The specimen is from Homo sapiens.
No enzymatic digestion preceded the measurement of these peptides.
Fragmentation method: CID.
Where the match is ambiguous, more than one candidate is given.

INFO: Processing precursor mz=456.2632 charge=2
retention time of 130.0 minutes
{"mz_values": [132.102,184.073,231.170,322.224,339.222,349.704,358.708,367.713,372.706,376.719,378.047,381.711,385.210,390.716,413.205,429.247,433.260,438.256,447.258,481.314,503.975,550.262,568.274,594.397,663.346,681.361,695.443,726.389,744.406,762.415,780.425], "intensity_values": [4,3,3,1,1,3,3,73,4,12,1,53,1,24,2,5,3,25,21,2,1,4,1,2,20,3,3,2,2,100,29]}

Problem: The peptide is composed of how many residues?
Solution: 8 residues in total.

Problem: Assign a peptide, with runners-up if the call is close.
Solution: ESTLHLVL
Estimated confidence: 0.99

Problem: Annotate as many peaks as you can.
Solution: 762.415 b7-H2O, 381.711 b7-H2O²⁺, 780.425 b7, 390.716 b7²⁺, 447.258 parent-H2O²⁺, 663.346 b6-H2O, 132.102 y1, 550.262 b5-H2O, 231.170 y2, 695.443 y6, 681.361 b6, 481.314 y4, 413.205 b4-H2O, 594.397 y5, 339.222 y6-H2O²⁺, 568.274 b5

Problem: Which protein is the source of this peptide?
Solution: Ubiquitin-ribosomal protein eL40 fusion protein (UBA52, P62987), residues 64 to 71; number of other genes with the same peptide: 3.

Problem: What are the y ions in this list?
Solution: y1, y2, y4, y5 and y6.

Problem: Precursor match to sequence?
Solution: m/z calculated: 456.2635. Resulting error: -0.6 ppm.

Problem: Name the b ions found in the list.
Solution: b5, b6 and b7.